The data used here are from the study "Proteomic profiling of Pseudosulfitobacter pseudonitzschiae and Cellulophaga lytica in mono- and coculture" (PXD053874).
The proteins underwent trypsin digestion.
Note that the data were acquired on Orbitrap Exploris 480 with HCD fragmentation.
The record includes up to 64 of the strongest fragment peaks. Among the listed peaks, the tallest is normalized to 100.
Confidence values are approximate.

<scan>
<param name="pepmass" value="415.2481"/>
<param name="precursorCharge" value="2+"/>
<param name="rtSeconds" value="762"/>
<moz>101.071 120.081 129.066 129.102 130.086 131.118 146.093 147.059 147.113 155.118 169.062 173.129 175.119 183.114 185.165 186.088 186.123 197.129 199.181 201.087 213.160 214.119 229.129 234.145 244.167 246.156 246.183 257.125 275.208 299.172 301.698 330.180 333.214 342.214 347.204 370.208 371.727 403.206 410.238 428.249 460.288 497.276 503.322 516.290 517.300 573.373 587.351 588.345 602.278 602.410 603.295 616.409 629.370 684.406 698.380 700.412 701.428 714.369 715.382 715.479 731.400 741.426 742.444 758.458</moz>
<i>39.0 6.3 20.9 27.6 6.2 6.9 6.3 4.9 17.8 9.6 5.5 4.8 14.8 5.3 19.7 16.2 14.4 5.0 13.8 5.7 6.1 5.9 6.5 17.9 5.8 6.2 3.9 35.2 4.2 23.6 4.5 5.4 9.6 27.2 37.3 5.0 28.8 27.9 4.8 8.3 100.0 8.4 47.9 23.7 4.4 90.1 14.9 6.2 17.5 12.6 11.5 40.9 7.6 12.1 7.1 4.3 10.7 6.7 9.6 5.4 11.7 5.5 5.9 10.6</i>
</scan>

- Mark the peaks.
  - 175.119: y1
- 246.156: y2
- 347.204: y3
- 460.288: y4
- 573.373: y5
- 701.428: y6
- 758.458: y7
- 129.066: b2
- 257.125: b3
- 370.208: b4
- 330.180: y3-NH3
- 684.406: y6-NH3
- 342.214: y6-H2O^2
- 741.426: y7-NH3
- 101.071: a2
- 229.129: a3
- 186.088: int GQ
- 299.172: int GQI

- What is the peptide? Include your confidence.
  AGQIITAR
Confidence in the match: confident, 99%

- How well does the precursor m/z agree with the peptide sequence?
  Expected m/z 415.2482; deviation -0.1 ppm.

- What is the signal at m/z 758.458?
  The ion observed at m/z 758.458 is y7. It represents the last 7 residues (GQIITAR), charge 1+.

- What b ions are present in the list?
  b2, b3 and b4.

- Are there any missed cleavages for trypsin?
  No missed cleavages.